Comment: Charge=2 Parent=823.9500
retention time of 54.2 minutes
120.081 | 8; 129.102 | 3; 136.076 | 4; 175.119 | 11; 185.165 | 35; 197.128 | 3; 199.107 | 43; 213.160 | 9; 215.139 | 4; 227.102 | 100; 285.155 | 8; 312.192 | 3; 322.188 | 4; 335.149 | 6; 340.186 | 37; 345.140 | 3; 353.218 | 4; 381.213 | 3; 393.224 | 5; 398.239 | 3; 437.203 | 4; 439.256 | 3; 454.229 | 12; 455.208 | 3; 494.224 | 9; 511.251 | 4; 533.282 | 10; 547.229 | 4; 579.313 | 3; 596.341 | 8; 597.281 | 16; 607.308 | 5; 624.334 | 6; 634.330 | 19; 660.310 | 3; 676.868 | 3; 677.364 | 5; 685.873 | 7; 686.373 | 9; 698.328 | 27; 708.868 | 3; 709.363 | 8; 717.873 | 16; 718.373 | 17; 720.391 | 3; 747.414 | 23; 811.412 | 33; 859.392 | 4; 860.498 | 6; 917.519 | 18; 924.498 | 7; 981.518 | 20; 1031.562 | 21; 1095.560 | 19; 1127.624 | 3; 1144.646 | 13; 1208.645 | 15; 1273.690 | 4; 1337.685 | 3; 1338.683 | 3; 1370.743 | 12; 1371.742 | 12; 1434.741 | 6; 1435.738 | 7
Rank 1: VIPELNGLLTGM(+15.99)AFR (0.99)
Elemental formula: C74H123N19O21S | Matched intensity: 68% | Bond coverage: 12 of 14 | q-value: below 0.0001 | Species: Aliivibrio salmonicida | Observed mass: 1645.885 Da
Labelled peaks:
mz,ion
120.08,immonium F
175.12,y1
185.17,a2
213.16,b2
285.16,internal-LNG
322.19,y2
340.19,internal-IPE
393.22,y3
398.24,internal-LNGL
439.26,b4
454.23,internal-PELN
511.25,internal-PELNG
533.28,y5-64
597.28,y5
624.33,internal-PELNGL
634.33,y6-64
685.87,y13-64(2+)
686.37,y13-64(2+) isotope
698.33,y6
708.87,y13-18(2+)
709.36,y13-17(2+)
717.87,y13(2+)
718.37,y13(2+) isotope
747.41,y7-64
811.41,y7
860.50,y8-64
917.52,y9-64
924.50,y8
981.52,y9
1031.56,y10-64
1095.56,y10
1144.65,y11-64
1208.65,y11
1273.69,y12-64
1337.69,y12
1338.68,y12 isotope
1370.74,y13-64
1371.74,y13-64 isotope
1434.74,y13
1435.74,y13 isotope

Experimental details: Organism: Aliivibrio salmonicida LFI1238. Recorded for this sample: strain: LFI1238; medium: minimal medium with 1% beta-chitin as sole carbon source; time: mid-exponential phase. Peptides were generated by digestion with trypsin. The mass spectrometer used was Q Exactive, with HCD as the fragmentation method.